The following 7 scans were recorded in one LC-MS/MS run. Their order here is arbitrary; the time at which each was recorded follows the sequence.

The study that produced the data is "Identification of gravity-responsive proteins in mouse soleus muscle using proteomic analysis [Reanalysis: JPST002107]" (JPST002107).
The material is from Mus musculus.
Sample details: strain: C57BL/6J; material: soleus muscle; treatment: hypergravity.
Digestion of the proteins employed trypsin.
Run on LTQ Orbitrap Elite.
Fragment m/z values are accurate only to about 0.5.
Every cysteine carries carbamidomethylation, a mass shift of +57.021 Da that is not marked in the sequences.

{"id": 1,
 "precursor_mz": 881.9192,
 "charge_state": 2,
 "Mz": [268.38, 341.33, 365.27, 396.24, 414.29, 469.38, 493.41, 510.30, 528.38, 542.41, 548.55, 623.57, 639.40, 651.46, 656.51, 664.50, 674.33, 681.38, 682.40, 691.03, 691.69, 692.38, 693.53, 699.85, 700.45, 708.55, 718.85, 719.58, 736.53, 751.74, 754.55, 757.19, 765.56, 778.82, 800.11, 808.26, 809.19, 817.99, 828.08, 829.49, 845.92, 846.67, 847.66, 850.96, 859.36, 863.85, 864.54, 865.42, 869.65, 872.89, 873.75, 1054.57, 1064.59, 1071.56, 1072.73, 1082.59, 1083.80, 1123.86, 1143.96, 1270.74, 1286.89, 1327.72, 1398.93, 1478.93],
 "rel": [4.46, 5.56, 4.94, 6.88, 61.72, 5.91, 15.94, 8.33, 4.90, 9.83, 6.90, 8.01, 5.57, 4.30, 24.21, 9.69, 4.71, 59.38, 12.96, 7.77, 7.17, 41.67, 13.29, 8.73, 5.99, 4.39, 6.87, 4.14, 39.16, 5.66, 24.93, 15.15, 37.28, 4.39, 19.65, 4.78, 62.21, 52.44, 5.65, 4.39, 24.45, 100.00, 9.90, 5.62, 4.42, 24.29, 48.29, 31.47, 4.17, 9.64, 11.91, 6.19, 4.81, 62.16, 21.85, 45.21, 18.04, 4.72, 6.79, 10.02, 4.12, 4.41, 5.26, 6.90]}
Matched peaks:
365.27 y3
493.41 y5
692.38 y7
1082.59 y11
817.99 y16++
681.38 b6
1071.56 b10
1270.74 b12
1327.72 b13
699.85 b14++
765.56 b15++
674.33 y7-H2O
1064.59 y11-H2O
268.38 b2-NH3
1054.57 b10-NH3
800.11 b16-H2O++
664.50 b13++ or b6-NH3
809.19 b16++ or y16-H2O++
872.89 prec-H2O++
873.75 prec-NH3++
682.40 b6 isotope
693.53 y7 isotope
1072.73 b10 isotope
Match: KRHSGDFGADAQGAMSK
Certainty: secure
Competing matches: none
RT (min): 22.7

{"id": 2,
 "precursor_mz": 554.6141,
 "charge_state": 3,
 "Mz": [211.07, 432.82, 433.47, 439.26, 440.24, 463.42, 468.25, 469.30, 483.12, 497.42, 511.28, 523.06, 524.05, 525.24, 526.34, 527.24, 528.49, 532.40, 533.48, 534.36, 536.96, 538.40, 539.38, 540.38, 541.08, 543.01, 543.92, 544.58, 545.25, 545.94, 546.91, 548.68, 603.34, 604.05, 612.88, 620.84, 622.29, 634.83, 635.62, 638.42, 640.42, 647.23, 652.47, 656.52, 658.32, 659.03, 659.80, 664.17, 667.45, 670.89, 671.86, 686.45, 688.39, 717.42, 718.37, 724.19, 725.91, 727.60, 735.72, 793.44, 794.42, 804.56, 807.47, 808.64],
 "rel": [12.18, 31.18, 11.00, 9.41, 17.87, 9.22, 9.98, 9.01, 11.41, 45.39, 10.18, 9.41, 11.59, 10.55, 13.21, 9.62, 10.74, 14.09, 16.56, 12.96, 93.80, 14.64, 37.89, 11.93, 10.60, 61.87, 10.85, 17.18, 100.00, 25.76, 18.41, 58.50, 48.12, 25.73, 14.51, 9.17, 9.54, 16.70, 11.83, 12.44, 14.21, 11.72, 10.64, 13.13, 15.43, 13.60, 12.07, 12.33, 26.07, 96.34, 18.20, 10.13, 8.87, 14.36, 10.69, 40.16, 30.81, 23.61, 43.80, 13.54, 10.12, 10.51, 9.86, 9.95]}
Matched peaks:
536.96 y4
432.82 y7++
468.25 y8++
604.05 y10++
670.89 b12++
548.68 prec-H2O+++
Match: (pyro)-QSEKDRATLLSQM(ox)R
Certainty: probable
Competing matches: none
RT (min): 61.3

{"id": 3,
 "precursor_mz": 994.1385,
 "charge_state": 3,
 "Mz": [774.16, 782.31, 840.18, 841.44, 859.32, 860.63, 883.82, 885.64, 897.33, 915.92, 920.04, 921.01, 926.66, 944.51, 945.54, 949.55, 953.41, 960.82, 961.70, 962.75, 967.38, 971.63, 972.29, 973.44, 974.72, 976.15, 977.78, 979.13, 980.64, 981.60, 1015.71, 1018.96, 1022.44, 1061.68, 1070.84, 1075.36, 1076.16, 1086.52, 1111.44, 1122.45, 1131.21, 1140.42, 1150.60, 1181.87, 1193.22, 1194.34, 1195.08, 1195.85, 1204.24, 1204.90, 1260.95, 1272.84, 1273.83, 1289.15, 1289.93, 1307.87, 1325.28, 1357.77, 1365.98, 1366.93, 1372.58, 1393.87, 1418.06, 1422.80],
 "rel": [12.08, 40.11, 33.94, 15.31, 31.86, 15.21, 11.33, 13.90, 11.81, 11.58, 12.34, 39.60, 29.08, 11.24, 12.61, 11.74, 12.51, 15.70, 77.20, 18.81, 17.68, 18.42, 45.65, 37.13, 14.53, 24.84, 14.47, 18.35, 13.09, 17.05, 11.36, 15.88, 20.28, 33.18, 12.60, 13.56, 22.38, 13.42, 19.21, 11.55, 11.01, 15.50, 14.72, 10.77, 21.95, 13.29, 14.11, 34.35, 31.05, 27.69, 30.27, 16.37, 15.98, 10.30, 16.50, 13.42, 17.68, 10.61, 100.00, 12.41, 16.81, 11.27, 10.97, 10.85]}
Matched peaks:
1015.71 y8
1086.52 y9
1272.84 y11
915.92 y16++
1061.68 y18++
1365.98 y23++
1022.44 b8
1150.60 b9
1289.15 b22++
859.32 b7 or y15++
1273.83 y11 isotope
Match: HIDCAYVYQNESEVGEAIQEKIQEK
Certainty: secure
Competing matches: none
RT (min): 75.4

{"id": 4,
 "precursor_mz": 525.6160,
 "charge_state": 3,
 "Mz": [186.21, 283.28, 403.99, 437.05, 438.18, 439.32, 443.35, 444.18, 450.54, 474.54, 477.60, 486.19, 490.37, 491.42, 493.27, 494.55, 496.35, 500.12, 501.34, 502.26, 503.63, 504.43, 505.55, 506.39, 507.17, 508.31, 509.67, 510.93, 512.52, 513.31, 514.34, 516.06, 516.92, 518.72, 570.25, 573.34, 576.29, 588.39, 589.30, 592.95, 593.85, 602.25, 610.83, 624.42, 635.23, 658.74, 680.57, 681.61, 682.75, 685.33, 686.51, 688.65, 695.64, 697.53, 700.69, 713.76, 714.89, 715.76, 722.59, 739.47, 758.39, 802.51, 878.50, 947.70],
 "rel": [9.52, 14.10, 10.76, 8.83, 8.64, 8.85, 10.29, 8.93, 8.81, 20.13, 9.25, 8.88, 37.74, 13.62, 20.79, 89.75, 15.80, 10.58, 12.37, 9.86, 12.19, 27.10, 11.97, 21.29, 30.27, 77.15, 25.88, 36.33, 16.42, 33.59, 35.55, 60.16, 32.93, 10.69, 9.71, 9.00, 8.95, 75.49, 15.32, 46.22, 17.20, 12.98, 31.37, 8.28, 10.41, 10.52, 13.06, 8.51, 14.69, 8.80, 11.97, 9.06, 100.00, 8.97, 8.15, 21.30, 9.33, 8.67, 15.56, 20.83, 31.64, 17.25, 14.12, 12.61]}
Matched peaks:
588.39 y5
474.54 y8++
602.25 y10++
695.64 y11++
186.21 b2
500.12 b4
437.05 b7++
494.55 b8++
570.25 y5-H2O
589.30 y5 isotope
Match: GKWKKPFDPENTK
Certainty: secure
Competing matches: none
RT (min): 27.0

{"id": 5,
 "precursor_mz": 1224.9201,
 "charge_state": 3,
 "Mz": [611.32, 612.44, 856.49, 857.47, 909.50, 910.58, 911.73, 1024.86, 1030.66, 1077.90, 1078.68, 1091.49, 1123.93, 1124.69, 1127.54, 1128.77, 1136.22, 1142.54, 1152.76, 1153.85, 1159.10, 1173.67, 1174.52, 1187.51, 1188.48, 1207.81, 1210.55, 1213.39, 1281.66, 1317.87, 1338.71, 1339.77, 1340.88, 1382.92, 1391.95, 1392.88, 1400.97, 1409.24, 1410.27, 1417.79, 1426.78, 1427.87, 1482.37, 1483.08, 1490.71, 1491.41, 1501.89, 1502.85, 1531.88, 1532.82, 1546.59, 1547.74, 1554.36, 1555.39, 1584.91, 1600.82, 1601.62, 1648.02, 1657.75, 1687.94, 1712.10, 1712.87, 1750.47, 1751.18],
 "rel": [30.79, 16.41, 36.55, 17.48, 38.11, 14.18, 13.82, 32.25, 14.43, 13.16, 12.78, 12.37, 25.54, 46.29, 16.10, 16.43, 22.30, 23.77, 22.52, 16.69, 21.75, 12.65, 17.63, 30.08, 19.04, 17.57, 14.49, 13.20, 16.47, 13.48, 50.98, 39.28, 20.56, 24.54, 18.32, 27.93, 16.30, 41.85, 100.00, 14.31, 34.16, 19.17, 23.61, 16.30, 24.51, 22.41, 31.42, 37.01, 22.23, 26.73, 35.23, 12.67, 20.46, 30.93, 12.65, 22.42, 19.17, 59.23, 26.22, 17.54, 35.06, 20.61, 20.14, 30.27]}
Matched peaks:
611.32 y4
909.50 y7
1024.86 y8
1152.76 y9
1281.66 y10
1338.71 y11
1501.89 y12
1687.94 y13
1123.93 y18++
1173.67 y19++
1409.24 y23++
1490.71 y24++
1712.10 y28++
856.49 b7
1426.78 b12
1584.91 b14
1382.92 b23++
1531.88 b26++
1159.10 b19-H2O++
1187.51 y29+++ or b20-H2O++
612.44 y4 isotope
857.47 b7 isotope
910.58 y7 isotope
1153.85 y9 isotope
1339.77 y11 isotope
1427.87 b12 isotope
Match: IHEGKQYPCTLVGTWNTWYGEQDQAVHLWR
Certainty: secure
Competing matches: none
RT (min): 87.7

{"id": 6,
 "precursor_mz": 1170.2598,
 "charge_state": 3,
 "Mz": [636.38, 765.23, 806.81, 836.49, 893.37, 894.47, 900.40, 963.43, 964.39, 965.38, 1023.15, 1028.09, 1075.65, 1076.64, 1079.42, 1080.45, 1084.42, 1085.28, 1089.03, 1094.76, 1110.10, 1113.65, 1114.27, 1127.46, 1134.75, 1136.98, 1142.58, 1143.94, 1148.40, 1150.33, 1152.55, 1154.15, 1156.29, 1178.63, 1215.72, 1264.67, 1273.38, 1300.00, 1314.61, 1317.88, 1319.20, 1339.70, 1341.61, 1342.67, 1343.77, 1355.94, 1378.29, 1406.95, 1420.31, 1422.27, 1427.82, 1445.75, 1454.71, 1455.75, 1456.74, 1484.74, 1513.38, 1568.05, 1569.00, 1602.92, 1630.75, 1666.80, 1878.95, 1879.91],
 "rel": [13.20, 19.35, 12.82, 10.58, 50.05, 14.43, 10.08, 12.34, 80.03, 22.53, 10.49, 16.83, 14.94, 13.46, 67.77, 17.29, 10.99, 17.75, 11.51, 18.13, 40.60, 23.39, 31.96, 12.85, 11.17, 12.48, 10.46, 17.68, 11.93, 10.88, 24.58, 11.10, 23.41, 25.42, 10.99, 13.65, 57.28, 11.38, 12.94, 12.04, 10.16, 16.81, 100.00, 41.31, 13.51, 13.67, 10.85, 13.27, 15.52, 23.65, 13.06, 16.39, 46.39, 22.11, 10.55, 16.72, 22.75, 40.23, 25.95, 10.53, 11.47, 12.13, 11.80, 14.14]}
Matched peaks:
636.38 y5
765.23 y6
836.49 y7
893.37 y8
964.39 y9
1079.42 y10
1178.63 y11
1341.61 y12
1454.71 y13
1878.95 y17
1089.03 y20++
1127.46 y30+++
1445.75 b12
1630.75 b14
1028.09 b18++
1084.42 b19++
1215.72 b21++
1273.38 b22++
1314.61 b11-H2O
1075.65 b19-H2O++
1484.74 b13-H2O or y26++
894.47 y8 isotope
965.38 y9 isotope
1080.45 y10 isotope
1342.67 y12 isotope
1455.75 y13 isotope
1879.91 y17 isotope
Match: EVKQGEEFEQKIGQPTLLLYVDAGAETMTQR
Certainty: secure
Competing matches: none
RT (min): 91.7

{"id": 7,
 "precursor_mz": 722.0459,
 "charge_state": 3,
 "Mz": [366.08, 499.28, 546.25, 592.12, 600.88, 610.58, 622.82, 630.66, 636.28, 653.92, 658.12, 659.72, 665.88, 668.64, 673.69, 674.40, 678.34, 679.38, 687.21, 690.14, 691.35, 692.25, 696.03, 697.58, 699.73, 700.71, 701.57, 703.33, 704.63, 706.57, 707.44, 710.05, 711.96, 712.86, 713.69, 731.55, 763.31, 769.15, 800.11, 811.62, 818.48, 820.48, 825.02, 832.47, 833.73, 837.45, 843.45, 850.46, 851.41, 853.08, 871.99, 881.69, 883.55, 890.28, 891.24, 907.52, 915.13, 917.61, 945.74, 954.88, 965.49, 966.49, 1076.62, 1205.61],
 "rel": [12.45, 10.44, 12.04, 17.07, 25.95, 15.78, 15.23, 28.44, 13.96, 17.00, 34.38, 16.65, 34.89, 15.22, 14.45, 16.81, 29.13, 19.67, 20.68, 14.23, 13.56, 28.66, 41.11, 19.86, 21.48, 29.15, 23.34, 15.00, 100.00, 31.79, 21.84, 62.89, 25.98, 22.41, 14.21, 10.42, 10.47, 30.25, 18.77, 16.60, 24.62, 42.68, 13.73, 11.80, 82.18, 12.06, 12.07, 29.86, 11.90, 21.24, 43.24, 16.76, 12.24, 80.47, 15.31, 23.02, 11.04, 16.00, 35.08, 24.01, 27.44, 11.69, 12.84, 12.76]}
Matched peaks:
706.57 y6
850.46 y8
653.92 y12++
704.63 y13++
769.15 y14++
833.73 y15++
890.28 y16++
674.40 y18+++
499.28 b5
658.12 b12++
610.58 y11++ or b6-H2O
851.41 y8 isotope
Match: SGLQLEETSKIQSGPPHVEK
Certainty: secure
Competing matches: none
RT (min): 45.9